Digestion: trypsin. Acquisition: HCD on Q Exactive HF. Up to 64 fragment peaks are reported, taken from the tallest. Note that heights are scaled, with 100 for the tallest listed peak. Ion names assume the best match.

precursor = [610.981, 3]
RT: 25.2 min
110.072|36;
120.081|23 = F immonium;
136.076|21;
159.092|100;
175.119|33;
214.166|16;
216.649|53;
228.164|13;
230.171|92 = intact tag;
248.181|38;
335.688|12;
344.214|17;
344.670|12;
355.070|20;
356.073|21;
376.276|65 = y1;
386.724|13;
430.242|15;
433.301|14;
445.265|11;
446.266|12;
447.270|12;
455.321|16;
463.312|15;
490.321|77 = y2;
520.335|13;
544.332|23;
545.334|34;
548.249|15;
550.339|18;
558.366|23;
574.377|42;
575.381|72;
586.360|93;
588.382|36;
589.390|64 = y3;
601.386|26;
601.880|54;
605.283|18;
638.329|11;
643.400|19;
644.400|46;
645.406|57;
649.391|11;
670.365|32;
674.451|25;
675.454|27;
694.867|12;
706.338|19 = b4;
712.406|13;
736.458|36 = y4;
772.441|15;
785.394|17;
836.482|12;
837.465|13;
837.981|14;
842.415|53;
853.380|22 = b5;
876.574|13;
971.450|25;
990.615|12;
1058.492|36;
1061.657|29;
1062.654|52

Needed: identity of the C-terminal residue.
Lysine (K).

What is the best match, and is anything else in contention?
(+229.16)-TC(+57.02)NTM(+15.99)NQFVNK(+229.16) (0.98)

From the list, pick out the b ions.
b4 and b5.